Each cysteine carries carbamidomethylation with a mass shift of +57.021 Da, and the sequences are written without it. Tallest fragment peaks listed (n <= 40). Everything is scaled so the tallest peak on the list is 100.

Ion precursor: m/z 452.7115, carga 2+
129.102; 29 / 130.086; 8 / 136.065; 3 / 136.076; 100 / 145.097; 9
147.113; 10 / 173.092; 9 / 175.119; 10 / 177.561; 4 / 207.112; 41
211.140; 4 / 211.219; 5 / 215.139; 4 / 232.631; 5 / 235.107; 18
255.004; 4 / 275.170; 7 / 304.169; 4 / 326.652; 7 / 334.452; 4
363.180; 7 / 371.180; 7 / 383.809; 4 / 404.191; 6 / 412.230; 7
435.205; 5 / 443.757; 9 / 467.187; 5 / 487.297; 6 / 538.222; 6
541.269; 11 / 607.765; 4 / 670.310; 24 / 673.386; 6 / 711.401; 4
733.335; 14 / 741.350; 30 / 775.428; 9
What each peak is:
147.113: y1
275.170: y3
412.230: y4
541.269: y5
670.310: y6
741.350: y7
371.180: y7²⁺
235.107: b2
129.102: y1-H2O
130.086: y1-NH3
326.652: y6-H2O²⁺
207.112: a2
467.187: int. AEEH
136.076: immonium Y
Candidate: YAEEHAGK (0.99)
Chemical formula: C39H57N11O14; Monoisotopic mass: 903.4086 Da; Intensity explained: 68%; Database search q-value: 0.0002; Order taken from the database: A6-G7

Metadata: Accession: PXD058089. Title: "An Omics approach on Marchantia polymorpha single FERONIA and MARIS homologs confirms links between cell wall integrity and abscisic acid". The sample was sourced from Marchantia polymorpha. Conditions of this sample: run type: fraction series; material: thallus with rhizoids; pooled conditions: Tak-1, Tak-2, Mpfer-1, Mpmri-1; extract: strong cation exchange fractionation; fraction: SCX fraction 7. Protein cleavage by trypsin. Acquired on Q Exactive Plus with HCD.